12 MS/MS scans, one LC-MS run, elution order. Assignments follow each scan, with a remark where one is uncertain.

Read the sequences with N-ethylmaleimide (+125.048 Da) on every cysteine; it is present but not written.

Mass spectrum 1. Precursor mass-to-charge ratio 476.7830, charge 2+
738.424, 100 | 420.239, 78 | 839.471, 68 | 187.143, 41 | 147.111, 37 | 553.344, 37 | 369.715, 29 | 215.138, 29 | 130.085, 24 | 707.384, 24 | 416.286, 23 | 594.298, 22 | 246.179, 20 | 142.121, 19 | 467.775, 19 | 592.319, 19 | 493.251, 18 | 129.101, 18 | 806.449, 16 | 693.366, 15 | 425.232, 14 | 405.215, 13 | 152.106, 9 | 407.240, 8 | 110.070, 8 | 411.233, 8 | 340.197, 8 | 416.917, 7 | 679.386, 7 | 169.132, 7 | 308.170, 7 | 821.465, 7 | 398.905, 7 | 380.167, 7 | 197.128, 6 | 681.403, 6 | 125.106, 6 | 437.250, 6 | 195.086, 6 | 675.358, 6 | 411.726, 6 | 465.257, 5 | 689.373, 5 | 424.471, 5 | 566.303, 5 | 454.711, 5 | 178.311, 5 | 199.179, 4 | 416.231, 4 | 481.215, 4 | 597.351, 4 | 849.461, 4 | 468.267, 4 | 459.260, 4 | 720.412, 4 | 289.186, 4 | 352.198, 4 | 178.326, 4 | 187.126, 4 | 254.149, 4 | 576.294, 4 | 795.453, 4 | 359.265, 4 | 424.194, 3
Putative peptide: LTGQHGIVK
How sure: secure
Other contenders: none in contention
Modifications: none
Monoisotopic mass: 951.5502 Da
Precursor mass error: +1.3 ppm
Intensity explained: 75%
Bond coverage: 8 of 8
Labelled peaks: imm. H 110.070, y1-H2O 129.101, y1-NH3 130.085, y1 147.111, a2 187.143, internal-HG 195.086, b2-H2O 197.128, b2 215.138, y2 246.179, b3-H2O 254.149, internal-HGI 308.170, y3 359.265, y7 2+ 369.715, internal-GQHG 380.167, internal-HGIV 407.240, y8-H2O 2+ 411.233, y8-NH3 2+ 411.726, y4 416.286, y8 2+ 420.239, internal-TGQH 424.194, precursor-H2O 2+ 467.775, precursor-NH3 2+ 468.267, y5 553.344, a6 566.303, b6 594.298, a7 679.386, y6 681.403, b7-H2O 689.373, b7 707.384, y7 738.424, b8 806.449, y8-H2O 821.465, y8 839.471

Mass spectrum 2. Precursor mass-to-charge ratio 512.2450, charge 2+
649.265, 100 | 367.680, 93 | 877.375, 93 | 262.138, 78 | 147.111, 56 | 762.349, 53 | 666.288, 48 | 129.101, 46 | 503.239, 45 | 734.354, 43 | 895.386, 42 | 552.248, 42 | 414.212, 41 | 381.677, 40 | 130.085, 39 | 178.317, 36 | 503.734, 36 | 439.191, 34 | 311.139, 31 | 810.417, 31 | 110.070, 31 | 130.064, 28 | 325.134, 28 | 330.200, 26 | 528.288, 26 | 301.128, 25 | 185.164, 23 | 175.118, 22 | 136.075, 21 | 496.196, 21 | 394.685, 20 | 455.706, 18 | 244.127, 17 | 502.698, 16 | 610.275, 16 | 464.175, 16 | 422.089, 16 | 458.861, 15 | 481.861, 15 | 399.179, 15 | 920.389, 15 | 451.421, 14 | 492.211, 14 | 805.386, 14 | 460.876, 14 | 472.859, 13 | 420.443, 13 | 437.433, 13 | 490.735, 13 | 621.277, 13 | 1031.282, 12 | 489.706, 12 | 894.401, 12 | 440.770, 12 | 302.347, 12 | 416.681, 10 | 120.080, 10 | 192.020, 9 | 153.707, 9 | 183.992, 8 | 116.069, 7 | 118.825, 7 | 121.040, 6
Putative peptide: no peptide assigned

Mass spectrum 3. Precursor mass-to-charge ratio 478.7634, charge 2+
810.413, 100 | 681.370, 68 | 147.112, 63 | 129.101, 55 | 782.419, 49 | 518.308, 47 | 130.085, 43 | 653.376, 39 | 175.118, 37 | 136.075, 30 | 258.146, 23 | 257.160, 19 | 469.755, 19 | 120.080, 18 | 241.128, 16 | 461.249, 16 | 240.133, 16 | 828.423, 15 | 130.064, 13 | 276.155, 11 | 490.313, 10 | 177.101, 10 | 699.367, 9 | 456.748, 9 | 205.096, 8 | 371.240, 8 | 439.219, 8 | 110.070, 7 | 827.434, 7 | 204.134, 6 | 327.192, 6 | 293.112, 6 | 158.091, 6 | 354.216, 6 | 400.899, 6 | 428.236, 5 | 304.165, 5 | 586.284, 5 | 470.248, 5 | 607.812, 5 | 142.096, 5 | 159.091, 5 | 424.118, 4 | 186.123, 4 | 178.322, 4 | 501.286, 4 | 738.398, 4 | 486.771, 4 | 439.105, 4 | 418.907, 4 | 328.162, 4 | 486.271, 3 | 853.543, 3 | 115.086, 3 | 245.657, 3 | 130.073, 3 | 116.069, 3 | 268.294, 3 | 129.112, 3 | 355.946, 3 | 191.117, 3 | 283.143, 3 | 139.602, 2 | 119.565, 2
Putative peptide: TRIFYEK
How sure: probable
Other contenders: none in contention
Modifications: none
Monoisotopic mass: 955.5127 Da
Precursor mass error: -0.5 ppm
Intensity explained: 71%
Bond coverage: 6 of 6
Labelled peaks: imm. F 120.080, y1-H2O 129.101, imm. R 129.112, y1-NH3 130.085, imm. Y 136.075, y1 147.112, b2-NH3 241.128, y2-H2O 258.146, y2 276.155, internal-YE 293.112, b3-NH3 354.216, b3 371.240, y6 2+ 428.236, y3 439.219, precursor-H2O 2+ 469.755, precursor-NH3 2+ 470.248, a4 490.313, b4-NH3 501.286, b4 518.308, y4 586.284, a5 653.376, b5 681.370, y5 699.367, a6 782.419, b6 810.413

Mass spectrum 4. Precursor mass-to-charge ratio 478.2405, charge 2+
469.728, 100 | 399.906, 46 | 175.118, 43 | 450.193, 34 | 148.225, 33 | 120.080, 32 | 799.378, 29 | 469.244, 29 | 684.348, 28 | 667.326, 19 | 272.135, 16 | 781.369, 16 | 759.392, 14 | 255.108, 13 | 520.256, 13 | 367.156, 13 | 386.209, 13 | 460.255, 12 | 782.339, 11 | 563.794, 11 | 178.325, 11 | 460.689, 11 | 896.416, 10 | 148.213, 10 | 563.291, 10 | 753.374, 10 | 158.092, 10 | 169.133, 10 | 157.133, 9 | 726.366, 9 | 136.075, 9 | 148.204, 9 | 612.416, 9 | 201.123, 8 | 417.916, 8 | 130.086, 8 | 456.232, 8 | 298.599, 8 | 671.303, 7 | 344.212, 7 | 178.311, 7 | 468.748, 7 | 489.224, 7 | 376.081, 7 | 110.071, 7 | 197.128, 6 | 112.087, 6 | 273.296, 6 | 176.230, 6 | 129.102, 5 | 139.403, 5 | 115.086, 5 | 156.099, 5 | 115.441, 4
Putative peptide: RDTFFNR
How sure: favoured
Other contenders: none in contention
Labelled peaks: imm. R-NH3 112.087, imm. F 120.080, y1-NH3 158.092, y1 175.118, b2-NH3 255.108, b2 272.135, precursor-H2O 2+ 469.244, precursor-NH3 2+ 469.728, b4 520.256, b5 667.326, y5 684.348, a6 753.374, b6 781.369, y6-NH3 782.339, y6 799.378

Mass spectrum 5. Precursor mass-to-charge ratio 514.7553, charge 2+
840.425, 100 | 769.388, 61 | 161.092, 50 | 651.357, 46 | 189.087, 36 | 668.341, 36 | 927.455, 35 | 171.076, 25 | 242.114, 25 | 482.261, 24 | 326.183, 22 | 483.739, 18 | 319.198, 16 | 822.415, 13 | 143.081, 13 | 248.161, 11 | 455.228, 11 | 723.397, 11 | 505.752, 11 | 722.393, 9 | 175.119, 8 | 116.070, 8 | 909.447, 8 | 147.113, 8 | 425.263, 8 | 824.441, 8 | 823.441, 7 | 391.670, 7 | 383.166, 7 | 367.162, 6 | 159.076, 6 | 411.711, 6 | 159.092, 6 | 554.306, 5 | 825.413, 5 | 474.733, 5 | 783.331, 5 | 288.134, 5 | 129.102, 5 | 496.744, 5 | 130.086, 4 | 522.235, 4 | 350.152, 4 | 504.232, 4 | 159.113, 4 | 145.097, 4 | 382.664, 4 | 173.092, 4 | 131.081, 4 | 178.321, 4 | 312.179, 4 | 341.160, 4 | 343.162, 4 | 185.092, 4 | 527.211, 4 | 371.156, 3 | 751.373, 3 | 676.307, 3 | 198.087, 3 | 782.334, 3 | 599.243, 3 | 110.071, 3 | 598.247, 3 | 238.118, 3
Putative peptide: TSATWYATK
How sure: probable
Other contenders: none in contention
Modifications: none
Monoisotopic mass: 1027.4975 Da
Precursor mass error: -1.4 ppm
Intensity explained: 67%
Bond coverage: 8 of 8
Labelled peaks: y1-H2O 129.102, y1-NH3 130.086, internal-SA-CO 131.081, internal-AT-CO 145.097, y1 147.113, internal-SA 159.076, imm. W 159.092, a2 161.092, b2-H2O 171.076, internal-AT 173.092, b2 189.087, b3-H2O 242.114, y2 248.161, internal-TW 288.134, y3 319.198, b4-H2O 343.162, internal-WY 350.152, y7-H2O 2+ 411.711, y8-H2O 2+ 455.228, y4 482.261, precursor-H2O 2+ 505.752, internal-ATWY 522.235, y5 668.341, y6-H2O 751.373, y6 769.388, y7-H2O 822.415, y7 840.425, y8-H2O 909.447, y8 927.455

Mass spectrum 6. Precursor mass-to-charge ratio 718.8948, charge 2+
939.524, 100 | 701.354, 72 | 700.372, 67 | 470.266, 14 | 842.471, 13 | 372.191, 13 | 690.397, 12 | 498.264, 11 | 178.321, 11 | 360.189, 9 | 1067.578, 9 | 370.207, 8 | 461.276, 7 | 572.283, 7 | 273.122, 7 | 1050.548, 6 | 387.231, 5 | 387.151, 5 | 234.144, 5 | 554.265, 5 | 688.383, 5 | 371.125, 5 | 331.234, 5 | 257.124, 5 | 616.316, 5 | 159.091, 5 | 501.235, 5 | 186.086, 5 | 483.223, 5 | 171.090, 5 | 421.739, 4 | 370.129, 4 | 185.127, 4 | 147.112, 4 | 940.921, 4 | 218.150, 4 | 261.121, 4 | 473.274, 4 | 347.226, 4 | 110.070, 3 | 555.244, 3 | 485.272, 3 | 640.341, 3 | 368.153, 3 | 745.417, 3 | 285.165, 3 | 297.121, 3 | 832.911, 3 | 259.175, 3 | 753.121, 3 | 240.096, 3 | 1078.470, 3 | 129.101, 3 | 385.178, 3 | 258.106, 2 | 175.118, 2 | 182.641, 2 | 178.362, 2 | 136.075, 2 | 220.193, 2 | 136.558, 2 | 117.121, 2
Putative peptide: LAGQQPPPTISTAR
How sure: probable
Other contenders: none in contention
Modifications: none
Monoisotopic mass: 1435.7783 Da
Precursor mass error: -2.3 ppm
Intensity explained: 34%
Bond coverage: 6 of 13
Labelled peaks: y1 175.118, b2 185.127, internal-AGQ 257.124, b4 370.207, internal-AGQQ 385.178, y8 2+ 421.739, y9 2+ 470.266, b5 498.264, y7 745.417, y8 842.471, y9 939.524, y10-NH3 1050.548, y10 1067.578

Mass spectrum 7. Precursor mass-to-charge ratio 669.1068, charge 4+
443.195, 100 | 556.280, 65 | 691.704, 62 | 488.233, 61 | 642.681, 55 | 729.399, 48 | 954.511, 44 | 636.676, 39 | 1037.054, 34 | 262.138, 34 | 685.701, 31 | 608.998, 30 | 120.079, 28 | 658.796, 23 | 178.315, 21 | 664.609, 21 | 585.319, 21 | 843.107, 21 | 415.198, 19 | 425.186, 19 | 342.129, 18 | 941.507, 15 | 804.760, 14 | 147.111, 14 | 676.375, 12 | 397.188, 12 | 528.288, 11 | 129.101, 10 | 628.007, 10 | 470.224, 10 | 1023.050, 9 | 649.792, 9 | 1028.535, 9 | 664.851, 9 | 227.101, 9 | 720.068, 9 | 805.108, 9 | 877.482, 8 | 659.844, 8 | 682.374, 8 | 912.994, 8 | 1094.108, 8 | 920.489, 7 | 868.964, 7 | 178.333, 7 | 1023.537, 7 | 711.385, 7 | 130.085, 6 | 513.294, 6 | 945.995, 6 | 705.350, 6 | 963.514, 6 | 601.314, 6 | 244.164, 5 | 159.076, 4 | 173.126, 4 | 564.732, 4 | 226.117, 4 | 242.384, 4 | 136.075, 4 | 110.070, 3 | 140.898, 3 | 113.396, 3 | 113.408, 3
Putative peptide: ARRPSSQFLRPAAVSEATFLPEDK
How sure: probable
Other contenders: none in contention
Modifications: none
Monoisotopic mass: 2672.4034 Da
Precursor mass error: -2.0 ppm
Intensity explained: 55%
Bond coverage: 9 of 23
Labelled peaks: imm. F 120.079, y1-H2O 129.101, y1-NH3 130.085, y1 147.111, internal-PE 227.101, y2 262.138, internal-PED 342.129, y4-H2O 470.224, y4 488.233, b14 3+ 513.294, b16 3+ 585.319, y5 601.314, b17 3+ 608.998, b18 3+ 642.681, precursor-H2O 4+ 664.609, precursor-NH3 4+ 664.851, b19 3+ 691.704, b13-NH3 2+ 711.385, b20 3+ 729.399, b22 3+ 804.760, b23 3+ 843.107, b16-NH3 2+ 868.964, b16 2+ 877.482, b17 2+ 912.994, y17 2+ 945.995, b18-H2O 2+ 954.511, b18 2+ 963.514, b19-NH3 2+ 1028.535, b19 2+ 1037.054

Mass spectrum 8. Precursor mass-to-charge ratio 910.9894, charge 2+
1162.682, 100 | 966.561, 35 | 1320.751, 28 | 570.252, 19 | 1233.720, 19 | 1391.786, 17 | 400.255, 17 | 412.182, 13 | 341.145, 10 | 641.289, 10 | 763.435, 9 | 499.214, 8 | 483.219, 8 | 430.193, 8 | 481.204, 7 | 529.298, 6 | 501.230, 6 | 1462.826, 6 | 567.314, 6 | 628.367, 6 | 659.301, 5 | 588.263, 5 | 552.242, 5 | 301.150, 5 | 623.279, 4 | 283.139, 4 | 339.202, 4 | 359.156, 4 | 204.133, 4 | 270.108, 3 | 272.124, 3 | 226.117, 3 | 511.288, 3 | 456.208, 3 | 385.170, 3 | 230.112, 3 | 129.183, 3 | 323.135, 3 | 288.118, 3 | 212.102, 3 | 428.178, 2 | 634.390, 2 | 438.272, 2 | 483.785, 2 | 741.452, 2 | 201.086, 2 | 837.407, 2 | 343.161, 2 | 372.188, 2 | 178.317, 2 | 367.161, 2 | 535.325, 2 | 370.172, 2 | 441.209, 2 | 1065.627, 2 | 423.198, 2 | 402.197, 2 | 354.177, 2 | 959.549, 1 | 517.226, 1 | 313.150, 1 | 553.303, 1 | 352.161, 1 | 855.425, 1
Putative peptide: TESGNVAPIPEILQQPK
How sure: uncertain
Other contenders: none in contention
Labelled peaks: internal-QQP 354.177, b6-H2O 570.252, b6 588.263, b7-H2O 641.289, b7 659.301, y9 1065.627, y10 1162.682, y11 1233.720

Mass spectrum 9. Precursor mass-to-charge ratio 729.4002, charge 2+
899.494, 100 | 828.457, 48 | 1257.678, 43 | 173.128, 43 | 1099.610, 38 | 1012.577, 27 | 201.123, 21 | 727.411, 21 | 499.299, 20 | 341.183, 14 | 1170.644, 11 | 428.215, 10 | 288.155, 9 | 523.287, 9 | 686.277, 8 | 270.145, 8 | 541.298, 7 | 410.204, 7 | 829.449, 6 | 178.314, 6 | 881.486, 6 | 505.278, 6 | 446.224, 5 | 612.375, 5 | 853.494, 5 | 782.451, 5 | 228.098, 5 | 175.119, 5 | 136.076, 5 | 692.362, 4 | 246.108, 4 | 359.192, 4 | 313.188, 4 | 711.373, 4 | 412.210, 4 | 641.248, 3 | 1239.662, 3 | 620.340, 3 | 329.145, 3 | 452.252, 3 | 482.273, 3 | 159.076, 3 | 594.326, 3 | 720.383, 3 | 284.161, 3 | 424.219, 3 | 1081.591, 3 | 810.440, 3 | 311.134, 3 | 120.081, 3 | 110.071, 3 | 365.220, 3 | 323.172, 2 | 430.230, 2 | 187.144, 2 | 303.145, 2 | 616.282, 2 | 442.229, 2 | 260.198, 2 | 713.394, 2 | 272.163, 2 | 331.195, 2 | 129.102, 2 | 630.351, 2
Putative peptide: not identified

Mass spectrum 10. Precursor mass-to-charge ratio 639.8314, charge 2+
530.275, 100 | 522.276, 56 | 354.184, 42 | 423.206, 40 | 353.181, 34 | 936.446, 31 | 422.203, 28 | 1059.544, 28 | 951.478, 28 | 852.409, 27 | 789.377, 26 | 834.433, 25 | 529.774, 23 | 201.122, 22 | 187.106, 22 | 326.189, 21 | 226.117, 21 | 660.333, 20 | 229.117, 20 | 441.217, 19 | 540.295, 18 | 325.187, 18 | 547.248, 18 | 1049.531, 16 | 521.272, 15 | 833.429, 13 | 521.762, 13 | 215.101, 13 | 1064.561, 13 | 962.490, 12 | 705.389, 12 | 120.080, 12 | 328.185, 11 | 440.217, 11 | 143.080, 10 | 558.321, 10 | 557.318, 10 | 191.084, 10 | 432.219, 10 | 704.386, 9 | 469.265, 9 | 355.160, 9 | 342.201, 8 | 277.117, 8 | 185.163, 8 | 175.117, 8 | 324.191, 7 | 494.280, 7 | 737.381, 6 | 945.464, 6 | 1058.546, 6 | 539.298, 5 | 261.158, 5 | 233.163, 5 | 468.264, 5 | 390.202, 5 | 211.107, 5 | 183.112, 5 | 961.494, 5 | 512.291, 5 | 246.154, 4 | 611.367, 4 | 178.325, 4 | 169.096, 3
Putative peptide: DVIVDFDSQLK
How sure: favoured
Other contenders: none in contention
Labelled peaks: imm. F 120.080, a2 187.106, b2 215.101, b3 328.185, y6 737.381, y7 852.409, y8 951.478, y9 1064.561

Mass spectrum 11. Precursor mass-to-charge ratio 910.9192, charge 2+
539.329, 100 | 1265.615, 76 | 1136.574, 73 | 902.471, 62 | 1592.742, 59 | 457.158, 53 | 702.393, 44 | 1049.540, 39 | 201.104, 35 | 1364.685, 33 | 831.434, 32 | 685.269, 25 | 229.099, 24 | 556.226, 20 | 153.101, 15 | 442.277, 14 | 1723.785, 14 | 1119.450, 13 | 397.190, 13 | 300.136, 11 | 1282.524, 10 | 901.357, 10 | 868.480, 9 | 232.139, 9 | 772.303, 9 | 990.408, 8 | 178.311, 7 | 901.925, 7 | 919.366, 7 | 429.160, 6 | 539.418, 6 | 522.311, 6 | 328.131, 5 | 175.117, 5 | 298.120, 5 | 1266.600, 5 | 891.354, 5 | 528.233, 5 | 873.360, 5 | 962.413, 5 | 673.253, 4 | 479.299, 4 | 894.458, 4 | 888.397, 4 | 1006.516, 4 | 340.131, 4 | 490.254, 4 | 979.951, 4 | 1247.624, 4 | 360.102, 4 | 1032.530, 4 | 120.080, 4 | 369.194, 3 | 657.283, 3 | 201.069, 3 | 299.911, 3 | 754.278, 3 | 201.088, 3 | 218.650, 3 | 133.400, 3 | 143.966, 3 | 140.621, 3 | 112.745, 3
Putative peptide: unidentified

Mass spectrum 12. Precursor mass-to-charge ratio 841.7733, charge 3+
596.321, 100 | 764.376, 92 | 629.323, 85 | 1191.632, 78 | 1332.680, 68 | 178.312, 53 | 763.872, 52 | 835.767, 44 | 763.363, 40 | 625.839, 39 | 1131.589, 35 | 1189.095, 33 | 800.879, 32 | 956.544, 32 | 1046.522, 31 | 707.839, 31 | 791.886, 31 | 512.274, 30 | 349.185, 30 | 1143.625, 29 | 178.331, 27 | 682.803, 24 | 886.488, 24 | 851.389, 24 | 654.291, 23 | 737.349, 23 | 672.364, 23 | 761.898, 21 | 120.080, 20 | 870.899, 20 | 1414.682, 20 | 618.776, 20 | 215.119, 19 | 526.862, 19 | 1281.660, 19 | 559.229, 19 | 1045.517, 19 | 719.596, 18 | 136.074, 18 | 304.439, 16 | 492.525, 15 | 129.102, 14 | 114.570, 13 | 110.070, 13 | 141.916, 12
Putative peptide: [+42.0106]-STVSYRDPLASLPAHLTPLAEDK
How sure: probable
Other contenders: none in contention
Modifications: acetylation on the N-terminus
Monoisotopic mass: 2522.3017 Da
Precursor mass error: -1.4 ppm
Intensity explained: 35%
Bond coverage: 7 of 22
Source protein: BY PROTMAP: gi|472587976|gb|EMS25472.1| DOPA 4,5-dioxygenase [Rhodosporidium toruloides NP11] gi|647401520|emb|CDR47814.1| RHTO0S15e02344g1_1 [Rhodosporidium toruloides] (FGENESH: predicted gene_7.436, A0A0K3CI59)
Protein positions: 2-24
Labelled peaks: imm. H 110.070, y1-H2O 129.102, imm. Y 136.074, y9 2+ 512.274, y11 2+ 596.321, y6 672.364, precursor-H2O 3+ 835.767, b7 851.389, y8 886.488, b21 2+ 1131.589, b22 2+ 1189.095, y11 1191.632, b12 1332.680

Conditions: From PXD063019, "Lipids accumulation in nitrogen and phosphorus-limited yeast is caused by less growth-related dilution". Species in the dataset: Yarrowia lipolytica and Rhodotorula toruloides. Sample conditions: strain: IFO0880; material: cells; method: label-free data-dependent acquisition, Orbitrap Fusion Lumos. For digestion, trypsin was used. Peptides were fragmented with HCD.